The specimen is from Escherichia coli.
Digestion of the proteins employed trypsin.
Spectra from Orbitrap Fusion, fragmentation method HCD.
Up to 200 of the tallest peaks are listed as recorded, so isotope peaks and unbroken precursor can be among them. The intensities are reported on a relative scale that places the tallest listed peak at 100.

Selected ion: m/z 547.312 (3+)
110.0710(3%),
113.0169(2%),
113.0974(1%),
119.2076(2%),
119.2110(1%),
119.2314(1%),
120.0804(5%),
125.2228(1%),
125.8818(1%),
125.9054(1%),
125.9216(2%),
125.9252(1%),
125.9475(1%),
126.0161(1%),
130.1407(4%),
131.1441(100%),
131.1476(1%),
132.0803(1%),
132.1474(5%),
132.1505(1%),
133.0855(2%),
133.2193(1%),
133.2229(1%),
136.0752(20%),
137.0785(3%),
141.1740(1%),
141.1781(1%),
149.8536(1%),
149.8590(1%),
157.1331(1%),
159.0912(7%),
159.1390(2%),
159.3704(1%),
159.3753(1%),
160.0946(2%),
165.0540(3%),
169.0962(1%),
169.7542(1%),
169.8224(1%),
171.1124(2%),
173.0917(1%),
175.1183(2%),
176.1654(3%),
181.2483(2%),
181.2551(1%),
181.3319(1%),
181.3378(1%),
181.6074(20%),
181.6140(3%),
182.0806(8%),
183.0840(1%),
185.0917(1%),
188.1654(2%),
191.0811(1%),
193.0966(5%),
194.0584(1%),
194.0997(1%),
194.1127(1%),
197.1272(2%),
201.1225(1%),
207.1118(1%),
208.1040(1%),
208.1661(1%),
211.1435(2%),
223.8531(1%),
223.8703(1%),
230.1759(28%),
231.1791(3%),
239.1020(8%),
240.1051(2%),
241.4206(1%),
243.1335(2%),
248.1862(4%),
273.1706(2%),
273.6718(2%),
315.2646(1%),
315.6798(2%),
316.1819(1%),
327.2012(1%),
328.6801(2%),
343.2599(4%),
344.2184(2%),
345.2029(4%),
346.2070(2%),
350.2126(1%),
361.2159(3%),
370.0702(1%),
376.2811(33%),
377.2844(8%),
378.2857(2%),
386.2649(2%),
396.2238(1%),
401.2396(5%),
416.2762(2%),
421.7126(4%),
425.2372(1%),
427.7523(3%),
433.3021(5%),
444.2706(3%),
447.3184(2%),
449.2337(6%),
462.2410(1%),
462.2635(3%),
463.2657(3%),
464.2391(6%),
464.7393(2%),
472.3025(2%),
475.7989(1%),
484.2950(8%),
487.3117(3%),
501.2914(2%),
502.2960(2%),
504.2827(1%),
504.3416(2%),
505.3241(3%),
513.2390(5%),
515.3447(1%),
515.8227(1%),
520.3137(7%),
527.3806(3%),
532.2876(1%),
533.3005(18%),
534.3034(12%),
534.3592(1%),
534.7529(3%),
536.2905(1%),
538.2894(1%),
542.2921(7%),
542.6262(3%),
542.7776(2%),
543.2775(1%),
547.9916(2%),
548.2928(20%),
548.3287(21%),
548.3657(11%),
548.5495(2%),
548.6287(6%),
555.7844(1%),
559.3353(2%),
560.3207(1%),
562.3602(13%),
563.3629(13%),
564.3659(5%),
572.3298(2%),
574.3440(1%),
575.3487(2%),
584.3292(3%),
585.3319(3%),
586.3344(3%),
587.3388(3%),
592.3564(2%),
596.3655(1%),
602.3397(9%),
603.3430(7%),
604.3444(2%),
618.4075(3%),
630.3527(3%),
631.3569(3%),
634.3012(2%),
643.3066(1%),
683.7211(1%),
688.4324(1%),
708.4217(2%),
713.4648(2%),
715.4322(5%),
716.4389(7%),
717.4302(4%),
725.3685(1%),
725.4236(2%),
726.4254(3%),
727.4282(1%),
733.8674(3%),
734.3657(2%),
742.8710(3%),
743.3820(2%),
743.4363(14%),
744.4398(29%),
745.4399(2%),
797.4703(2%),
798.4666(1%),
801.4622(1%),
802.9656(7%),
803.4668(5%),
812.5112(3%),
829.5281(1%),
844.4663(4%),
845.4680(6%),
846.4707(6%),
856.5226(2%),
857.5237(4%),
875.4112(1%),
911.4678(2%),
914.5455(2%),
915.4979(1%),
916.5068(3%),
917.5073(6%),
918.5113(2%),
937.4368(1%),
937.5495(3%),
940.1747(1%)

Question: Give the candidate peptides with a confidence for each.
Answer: [+229.1629]-DVGTLEAYWK[+229.1629], 99%

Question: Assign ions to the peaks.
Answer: [(130.14, "tag reporter"), (131.14, "tag reporter"), (131.15, "tag reporter"), (132.15, "tag reporter isotope"), (136.08, "Imm-Y"), (137.08, "Imm-Y isotope"), (159.09, "Imm-W"), (273.17, "y2-NH3++"), (345.20, "b1+"), (346.21, "b1+ isotope"), (376.28, "y1+"), (377.28, "y1+ isotope"), (378.29, "y1+ 2nd isotope"), (416.28, "a2+"), (444.27, "b2+"), (501.29, "b3+"), (562.36, "y2+"), (574.34, "a4+"), (584.33, "b4-H2O+"), (602.34, "b4+"), (603.34, "b4+ isotope"), (604.34, "b4+ 2nd isotope"), (715.43, "b5+"), (725.42, "y3+"), (844.47, "b6+"), (915.50, "b7+")]

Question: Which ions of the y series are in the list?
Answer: y1, y2 and y3.

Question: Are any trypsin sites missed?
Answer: No missed cleavages.

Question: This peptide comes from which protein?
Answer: Glucose-1-phosphate adenylyltransferase (glgC, P0A6V3), residues 276 to 285.